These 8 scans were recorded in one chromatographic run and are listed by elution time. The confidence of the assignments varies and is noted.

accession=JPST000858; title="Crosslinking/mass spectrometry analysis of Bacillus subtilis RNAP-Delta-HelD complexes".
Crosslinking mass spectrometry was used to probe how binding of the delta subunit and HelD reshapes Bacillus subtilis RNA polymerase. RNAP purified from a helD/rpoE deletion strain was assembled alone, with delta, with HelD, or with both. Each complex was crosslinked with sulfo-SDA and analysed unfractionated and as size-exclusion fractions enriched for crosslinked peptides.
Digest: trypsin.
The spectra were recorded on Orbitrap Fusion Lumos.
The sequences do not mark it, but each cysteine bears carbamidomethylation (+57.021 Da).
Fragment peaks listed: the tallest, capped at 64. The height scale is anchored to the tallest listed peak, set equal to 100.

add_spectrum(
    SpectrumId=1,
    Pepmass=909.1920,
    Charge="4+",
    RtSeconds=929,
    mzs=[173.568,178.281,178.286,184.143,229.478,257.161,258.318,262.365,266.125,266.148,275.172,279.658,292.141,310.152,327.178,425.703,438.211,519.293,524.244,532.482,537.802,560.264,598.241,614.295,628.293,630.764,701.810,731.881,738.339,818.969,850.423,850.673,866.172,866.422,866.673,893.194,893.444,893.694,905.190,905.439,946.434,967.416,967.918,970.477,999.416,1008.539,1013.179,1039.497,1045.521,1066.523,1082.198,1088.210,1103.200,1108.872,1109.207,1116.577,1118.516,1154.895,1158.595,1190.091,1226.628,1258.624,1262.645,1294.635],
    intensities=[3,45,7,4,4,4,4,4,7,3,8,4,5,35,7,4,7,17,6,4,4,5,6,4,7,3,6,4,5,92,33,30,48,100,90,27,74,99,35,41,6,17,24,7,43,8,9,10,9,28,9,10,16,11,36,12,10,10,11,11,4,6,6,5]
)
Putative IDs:
  TAHQCIQAHAHM(ox)SEYTDVRLIHKENQPFQK [0.90]
Monoisotopic mass: 3632.7365 Da | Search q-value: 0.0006
Labelled peaks:
m/z 257.161: y2-H2O+
m/z 275.172: y2+
m/z 292.141: b3-H2O+
m/z 310.152: b3+
m/z 438.211: b4+
m/z 519.293: y4+
m/z 524.244: b9++
m/z 598.241: b5+
m/z 628.293: b11++
m/z 701.810: b12++
m/z 818.969: y13++
m/z 866.172: y28++++
m/z 866.422: y28++++ isotope
m/z 866.673: y28++++ 2nd isotope
m/z 893.194: precursor-CH4SO++++
m/z 893.444: precursor-CH4SO++++ isotope
m/z 893.694: precursor-CH4SO++++ 2nd isotope
m/z 999.416: b17++
m/z 1008.539: y16++
m/z 1108.872: y27+++
m/z 1109.207: y27+++ isotope
m/z 1116.577: y18++
m/z 1118.516: b10+
m/z 1190.091: y19++
m/z 1226.628: y20-CH4SO++
m/z 1258.624: y20++

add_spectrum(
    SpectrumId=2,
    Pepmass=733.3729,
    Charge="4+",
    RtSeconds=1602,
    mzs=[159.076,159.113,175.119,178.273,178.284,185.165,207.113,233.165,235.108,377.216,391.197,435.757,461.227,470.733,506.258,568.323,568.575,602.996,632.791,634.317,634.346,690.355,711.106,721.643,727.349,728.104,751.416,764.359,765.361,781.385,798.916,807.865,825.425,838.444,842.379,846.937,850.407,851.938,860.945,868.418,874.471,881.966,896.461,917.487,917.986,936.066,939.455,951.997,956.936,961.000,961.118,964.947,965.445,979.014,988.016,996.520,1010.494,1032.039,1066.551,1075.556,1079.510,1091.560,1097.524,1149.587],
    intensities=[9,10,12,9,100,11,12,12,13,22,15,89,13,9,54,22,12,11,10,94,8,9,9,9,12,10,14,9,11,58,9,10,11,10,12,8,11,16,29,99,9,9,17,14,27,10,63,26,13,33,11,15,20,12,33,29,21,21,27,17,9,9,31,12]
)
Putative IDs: no reliable match

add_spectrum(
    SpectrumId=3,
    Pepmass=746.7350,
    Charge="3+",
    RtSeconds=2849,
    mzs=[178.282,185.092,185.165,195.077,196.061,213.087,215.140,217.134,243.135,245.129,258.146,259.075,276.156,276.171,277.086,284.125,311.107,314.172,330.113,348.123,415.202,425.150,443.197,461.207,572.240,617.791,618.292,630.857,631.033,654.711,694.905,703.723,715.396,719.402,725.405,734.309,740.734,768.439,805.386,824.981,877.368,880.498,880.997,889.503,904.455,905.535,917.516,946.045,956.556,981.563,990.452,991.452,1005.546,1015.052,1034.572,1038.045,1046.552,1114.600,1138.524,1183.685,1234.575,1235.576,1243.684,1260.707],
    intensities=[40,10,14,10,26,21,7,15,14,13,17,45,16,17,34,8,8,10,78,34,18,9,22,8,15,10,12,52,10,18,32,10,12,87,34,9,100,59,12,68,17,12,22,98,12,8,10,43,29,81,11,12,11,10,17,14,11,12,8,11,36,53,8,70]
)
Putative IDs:
  EM(ox)ALELFKPFIMKELVQR [0.90]
Monoisotopic mass: 2237.1952 Da | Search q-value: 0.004
Labelled peaks:
m/z 213.087: b2-CH4SO+
m/z 215.140: internal-LE-CO
m/z 217.134: internal-PF-CO
m/z 243.135: internal-LE
m/z 245.129: internal-PF
m/z 258.146: internal-KE
m/z 259.075: b2-H2O+
m/z 276.171: internal-FK
m/z 277.086: b2+
m/z 284.125: b3-CH4SO+
m/z 314.172: y5-NH3++
m/z 330.113: b3-H2O+
m/z 348.123: b3+
m/z 443.197: b4-H2O+
m/z 461.207: b4+
m/z 572.240: b5-H2O+
m/z 630.857: y10++
m/z 631.033: y15+++
m/z 654.711: y16+++
m/z 694.905: y11++
m/z 703.723: y17+++
m/z 725.405: precursor-CH4SO+++
m/z 740.734: precursor-H2O+++
m/z 768.439: y12++
m/z 824.981: y13++
m/z 880.498: y14-H2O++
m/z 880.997: y14-NH3++
m/z 889.503: y14++
m/z 946.045: y15++
m/z 981.563: y16++
m/z 1243.684: y10-NH3+
m/z 1260.707: y10+

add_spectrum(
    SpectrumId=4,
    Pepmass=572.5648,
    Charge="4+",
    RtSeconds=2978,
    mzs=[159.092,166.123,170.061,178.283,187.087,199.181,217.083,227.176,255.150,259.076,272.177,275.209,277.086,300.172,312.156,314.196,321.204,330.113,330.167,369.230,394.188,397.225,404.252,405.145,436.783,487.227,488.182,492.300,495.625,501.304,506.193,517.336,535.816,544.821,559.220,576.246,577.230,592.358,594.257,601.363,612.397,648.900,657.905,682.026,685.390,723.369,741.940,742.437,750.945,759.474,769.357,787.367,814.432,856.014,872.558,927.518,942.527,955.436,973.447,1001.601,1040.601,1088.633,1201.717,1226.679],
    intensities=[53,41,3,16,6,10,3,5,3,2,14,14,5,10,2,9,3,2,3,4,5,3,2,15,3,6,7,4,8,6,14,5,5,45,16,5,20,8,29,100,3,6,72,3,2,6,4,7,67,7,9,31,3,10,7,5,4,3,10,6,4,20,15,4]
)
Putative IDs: no confident match

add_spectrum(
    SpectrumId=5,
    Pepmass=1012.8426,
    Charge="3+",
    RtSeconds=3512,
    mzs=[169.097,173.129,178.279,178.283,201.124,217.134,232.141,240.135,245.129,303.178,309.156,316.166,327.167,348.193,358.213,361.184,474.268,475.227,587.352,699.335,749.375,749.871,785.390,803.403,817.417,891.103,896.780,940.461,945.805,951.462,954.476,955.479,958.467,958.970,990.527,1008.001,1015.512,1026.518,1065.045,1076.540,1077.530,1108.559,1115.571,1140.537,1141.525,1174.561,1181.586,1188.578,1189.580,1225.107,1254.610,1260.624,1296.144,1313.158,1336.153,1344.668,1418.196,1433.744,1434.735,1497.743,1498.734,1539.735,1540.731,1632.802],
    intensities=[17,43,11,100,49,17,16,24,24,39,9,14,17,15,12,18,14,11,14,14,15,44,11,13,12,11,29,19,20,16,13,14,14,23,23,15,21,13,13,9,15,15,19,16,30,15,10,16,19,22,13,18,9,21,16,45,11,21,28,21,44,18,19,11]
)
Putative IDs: unknown

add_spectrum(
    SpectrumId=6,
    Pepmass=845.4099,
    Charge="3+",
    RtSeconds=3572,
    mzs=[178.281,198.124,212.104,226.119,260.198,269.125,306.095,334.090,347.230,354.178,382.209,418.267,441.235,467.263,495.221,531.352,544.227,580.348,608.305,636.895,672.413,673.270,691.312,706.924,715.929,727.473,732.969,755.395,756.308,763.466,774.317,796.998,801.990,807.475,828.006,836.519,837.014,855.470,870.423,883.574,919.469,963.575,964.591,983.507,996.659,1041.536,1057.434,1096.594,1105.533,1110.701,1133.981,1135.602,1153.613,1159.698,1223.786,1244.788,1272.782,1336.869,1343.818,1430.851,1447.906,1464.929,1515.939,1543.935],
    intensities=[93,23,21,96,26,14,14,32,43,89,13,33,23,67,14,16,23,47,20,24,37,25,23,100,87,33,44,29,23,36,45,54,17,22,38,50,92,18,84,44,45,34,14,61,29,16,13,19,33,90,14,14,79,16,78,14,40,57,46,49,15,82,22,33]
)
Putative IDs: unassigned

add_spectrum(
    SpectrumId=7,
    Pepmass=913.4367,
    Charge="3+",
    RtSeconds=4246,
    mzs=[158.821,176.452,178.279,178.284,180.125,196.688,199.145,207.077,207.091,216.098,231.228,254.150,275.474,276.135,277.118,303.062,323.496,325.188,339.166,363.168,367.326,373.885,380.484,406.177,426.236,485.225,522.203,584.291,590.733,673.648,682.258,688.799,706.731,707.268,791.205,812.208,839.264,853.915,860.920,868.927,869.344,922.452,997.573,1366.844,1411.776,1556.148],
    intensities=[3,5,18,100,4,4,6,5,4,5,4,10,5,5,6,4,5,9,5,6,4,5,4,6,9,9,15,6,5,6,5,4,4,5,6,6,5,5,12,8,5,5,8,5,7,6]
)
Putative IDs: unidentified

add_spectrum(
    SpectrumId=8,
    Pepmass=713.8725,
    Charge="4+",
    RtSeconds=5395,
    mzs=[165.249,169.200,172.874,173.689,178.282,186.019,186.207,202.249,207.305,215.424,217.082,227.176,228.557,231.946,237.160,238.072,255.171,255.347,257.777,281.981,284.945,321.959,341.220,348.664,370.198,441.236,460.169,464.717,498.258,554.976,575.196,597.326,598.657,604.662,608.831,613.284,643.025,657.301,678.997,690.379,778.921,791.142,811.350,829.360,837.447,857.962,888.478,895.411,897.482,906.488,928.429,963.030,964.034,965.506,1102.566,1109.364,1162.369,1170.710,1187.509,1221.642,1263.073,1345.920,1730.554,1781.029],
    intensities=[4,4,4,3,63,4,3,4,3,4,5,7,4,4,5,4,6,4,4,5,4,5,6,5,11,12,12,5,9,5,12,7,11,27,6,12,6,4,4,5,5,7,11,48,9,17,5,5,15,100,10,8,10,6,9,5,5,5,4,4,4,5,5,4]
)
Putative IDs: unassigned